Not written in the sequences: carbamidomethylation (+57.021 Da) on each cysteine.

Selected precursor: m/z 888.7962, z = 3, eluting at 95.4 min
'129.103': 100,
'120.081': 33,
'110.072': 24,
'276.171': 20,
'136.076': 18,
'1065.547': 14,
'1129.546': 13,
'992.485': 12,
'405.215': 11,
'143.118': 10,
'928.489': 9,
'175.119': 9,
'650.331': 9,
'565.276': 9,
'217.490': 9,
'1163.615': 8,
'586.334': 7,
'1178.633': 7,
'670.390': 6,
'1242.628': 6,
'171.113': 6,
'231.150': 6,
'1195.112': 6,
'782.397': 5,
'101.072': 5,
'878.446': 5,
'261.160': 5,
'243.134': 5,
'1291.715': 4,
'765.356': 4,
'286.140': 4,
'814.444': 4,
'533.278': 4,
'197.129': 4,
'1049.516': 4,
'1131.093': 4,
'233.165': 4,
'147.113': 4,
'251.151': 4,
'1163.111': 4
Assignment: FKEDSSLELFLLIHNLDSQM[+15.9949]LR
P(correct): 0.90
Modifications: oxidation on M20; Chemical formula: C119H190N30O37S; Theoretical neutral mass: 2663.3629 Da; Intensity explained: 55%; Protein: Origin recognition complex subunit 2 (ORC2, Q13416); Location: 380-401; Species: Homo sapiens; Order not fixed by the main ion series: F1-K2, D4-L9, F10-L12, S18-L21
Identified fragments:
Imm-Q	101.072
Imm-H	110.072
Imm-F	120.081
y1	175.119
b2	276.171
b3	405.215
y9-CH4SO++	533.278
y9++	565.276
y5-CH4SO	586.334
y5	650.331
y6	765.356
y7-CH4SO	814.444
y7	878.446
y8-CH4SO	928.489
y8	992.485
b9	1049.516
y9-CH4SO	1065.547
y9	1129.546
y20-CH4SO++	1163.111
y20-CH4SO++ iso1	1163.615
y10-CH4SO	1178.633
y20++	1195.112
y10	1242.628
y11-CH4SO	1291.715

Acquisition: This one is from Homo sapiens. The study develops a data-independent acquisition workflow for antibody-enriched diGly (ubiquitin remnant) peptides and applies it to TNF signaling and the circadian ubiquitinome in human cell lines. Sample conditions: strain: U2OS; material: cells; treatment: MG132 (proteasome inhibitor); dose: 10 µM; time: 4 h; medium: DMEM with 10% fetal bovine serum; extract: diGly (K-ε-GG) antibody enrichment; fraction: pool P1. Proteins were cut into peptides with trypsin. Instrument used: Q Exactive. Fragmentation used: HCD.